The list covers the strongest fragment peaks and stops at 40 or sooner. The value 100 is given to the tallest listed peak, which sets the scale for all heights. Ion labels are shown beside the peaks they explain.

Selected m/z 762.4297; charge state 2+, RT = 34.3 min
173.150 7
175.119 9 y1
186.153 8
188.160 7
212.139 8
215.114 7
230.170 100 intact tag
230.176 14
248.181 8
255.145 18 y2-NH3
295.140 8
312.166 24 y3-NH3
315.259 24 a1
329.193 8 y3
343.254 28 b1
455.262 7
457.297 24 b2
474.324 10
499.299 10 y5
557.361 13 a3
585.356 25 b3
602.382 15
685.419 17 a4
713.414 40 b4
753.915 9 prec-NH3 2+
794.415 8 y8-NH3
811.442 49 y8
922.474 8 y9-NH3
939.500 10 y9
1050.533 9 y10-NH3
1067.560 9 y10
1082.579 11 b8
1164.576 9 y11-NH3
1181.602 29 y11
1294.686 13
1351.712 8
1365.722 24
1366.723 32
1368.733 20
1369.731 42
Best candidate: [TMT6plex]-LNQQPSQGLGPR, 99%
Chemical formula: C62[13C]4H111N20[15N]O20
Theoretical neutral mass: 1522.8419 Da
Precursor error: +1.9 ppm
Bonds covered: 8 of 11
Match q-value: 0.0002
Protein: Guanine nucleotide-binding protein-like 1 (GNL1, P36915)
Position in protein: 63-74
Protein's organism: Homo sapiens
Residues the ladder does not order: P5-Q7, G10-P11

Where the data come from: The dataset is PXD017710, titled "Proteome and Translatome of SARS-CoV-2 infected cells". The material is from Homo sapiens. Conditions of this sample: run type: fraction series; material: cells; fraction: 5. The protease used was trypsin. Spectra were recorded on Q Exactive HF using HCD fragmentation.